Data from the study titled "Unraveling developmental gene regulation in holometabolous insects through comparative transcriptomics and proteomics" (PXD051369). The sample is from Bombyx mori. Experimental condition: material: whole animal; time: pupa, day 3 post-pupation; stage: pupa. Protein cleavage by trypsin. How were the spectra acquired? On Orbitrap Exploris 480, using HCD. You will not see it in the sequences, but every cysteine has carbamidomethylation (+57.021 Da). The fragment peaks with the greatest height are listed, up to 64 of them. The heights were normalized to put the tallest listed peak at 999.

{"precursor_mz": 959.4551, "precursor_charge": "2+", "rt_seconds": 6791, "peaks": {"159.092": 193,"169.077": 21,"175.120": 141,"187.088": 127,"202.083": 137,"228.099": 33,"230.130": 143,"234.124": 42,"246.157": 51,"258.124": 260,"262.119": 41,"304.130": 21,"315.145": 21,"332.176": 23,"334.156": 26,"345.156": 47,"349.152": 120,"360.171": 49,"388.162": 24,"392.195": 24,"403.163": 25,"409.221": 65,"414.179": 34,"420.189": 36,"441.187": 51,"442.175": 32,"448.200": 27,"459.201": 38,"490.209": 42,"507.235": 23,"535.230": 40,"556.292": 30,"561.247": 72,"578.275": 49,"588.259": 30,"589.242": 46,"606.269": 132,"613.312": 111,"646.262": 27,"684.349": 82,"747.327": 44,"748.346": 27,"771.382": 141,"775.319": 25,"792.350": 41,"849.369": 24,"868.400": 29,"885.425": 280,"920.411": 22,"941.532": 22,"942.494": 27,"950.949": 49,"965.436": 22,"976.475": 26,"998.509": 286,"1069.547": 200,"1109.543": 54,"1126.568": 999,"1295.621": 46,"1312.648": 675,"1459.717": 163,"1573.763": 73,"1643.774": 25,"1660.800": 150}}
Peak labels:
mz,ion
175.12,y1
246.16,y2
409.22,y3
556.29,y4
613.31,y5
684.35,y6
771.38,y7
885.43,y8
998.51,y9
1069.55,y10
1126.57,y11
1312.65,y12
1459.72,y13
1573.76,y14
1660.80,y15
258.12,b2
345.16,b3
459.20,b4
606.27,b5
792.35,b6
849.37,b7
920.41,b8
392.20,y3-17
868.40,y8-17
1109.54,y11-17
1295.62,y12-17
1643.77,y15-17
441.19,b4-18
442.18,b4-17
588.26,b5-18
589.24,b5-17
775.32,b6-17
230.13,a2
578.28,a5
950.95,prec-17^2
202.08,SN internal
234.12,NF-28 internal
262.12,NF internal
315.15,WGA internal
334.16,FW internal
349.15,SNF internal
388.16,WSN internal
448.20,NFW internal
535.23,WSNF internal
159.09,W immonium
Putative peptide: AWSNFWGALNSAGFYAR
Reliability: very high, 99%
Not ruled out: none
Modified residues: none; Monoisotopic mass: 1916.8958 Da; Cleavages seen: 15 of 16